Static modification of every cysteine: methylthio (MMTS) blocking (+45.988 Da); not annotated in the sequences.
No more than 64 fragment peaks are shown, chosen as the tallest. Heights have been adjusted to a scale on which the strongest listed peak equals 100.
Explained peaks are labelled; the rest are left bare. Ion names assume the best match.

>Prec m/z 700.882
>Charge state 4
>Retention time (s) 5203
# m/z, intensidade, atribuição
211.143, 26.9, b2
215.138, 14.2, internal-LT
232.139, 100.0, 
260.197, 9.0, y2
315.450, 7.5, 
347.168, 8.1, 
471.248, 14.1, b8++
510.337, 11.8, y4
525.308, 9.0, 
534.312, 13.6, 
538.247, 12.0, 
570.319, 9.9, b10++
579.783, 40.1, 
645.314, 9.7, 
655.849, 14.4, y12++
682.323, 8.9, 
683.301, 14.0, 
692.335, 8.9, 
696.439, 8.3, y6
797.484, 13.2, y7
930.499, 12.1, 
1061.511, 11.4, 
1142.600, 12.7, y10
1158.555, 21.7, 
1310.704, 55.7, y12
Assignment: PIKETDKEVVLTHPADETTSVHILK
Confidence: strong, 90%
Modifications: none | Explained intensity: 41% | From protein: Glucose-6-phosphate 1-epimerase (YMR099C, Q03161) | Taxon: Saccharomyces cerevisiae

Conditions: Organism of origin: Saccharomyces cerevisiae. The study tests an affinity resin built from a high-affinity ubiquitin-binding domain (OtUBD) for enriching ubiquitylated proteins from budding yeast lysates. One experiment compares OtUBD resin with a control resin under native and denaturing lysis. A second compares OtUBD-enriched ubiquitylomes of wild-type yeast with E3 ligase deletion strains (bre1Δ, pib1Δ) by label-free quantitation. Digestion enzyme: trypsin. Instrument: Q Exactive.